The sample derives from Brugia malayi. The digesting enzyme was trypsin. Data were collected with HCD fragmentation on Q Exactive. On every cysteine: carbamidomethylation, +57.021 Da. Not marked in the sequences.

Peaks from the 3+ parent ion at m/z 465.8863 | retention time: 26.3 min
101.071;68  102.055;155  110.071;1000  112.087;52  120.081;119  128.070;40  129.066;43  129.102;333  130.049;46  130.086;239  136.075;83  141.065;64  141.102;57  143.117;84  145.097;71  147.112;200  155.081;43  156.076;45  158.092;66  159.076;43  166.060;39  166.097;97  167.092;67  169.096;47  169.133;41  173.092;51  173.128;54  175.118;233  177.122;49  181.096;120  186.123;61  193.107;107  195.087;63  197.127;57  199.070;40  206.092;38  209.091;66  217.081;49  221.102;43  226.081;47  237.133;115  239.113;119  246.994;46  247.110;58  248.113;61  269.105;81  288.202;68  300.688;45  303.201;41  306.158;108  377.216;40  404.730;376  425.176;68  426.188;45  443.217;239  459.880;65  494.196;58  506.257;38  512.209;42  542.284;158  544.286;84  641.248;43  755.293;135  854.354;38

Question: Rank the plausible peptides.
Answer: HTADSENVVHMR
Probability: 0.99

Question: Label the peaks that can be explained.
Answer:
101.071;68[unassigned]  102.055;155[E immonium]  110.071;1000[H immonium]  112.087;52[R-NH3 immonium]  120.081;119[unassigned]  128.070;40[unassigned]  129.066;43[unassigned]  129.102;333[unassigned]  130.049;46[unassigned]  130.086;239[unassigned]  136.075;83[unassigned]  141.065;64[unassigned]  141.102;57[unassigned]  143.117;84[unassigned]  145.097;71[unassigned]  147.112;200[unassigned]  155.081;43[unassigned]  156.076;45[unassigned]  158.092;66[y1-NH3]  159.076;43[unassigned]  166.060;39[unassigned]  166.097;97[unassigned]  167.092;67[unassigned]  169.096;47[unassigned]  169.133;41[unassigned]  173.092;51[unassigned]  173.128;54[unassigned]  175.118;233[y1]  177.122;49[unassigned]  181.096;120[unassigned]  186.123;61[unassigned]  193.107;107[unassigned]  195.087;63[unassigned]  197.127;57[unassigned]  199.070;40[unassigned]  206.092;38[unassigned]  209.091;66[unassigned]  217.081;49[unassigned]  221.102;43[b2-H2O]  226.081;47[unassigned]  237.133;115[unassigned]  239.113;119[b2]  246.994;46[unassigned]  247.110;58[unassigned]  248.113;61[unassigned]  269.105;81[unassigned]  288.202;68[unassigned]  300.688;45[unassigned]  303.201;41[unassigned]  306.158;108[y2]  377.216;40[unassigned]  404.730;376[unassigned]  425.176;68[b4]  426.188;45[y3-NH3]  443.217;239[y3]  459.880;65[precursor-H2O+++]  494.196;58[b5-H2O]  506.257;38[unassigned]  512.209;42[b5]  542.284;158[y4]  544.286;84[unassigned]  641.248;43[b6]  755.293;135[b7]  854.354;38[b8]

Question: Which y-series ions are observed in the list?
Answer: y1, y2, y3 and y4.

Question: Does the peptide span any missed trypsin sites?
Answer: No site was missed.

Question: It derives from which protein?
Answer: Endoplasmic reticulum transmembrane protein (Bm6822, A0A0K0JPS3), residues 103 to 114 (not unique: other genes encoding it, 1).

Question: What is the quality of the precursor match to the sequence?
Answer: The theoretical m/z is 465.8860, which gives an error of +0.7 ppm.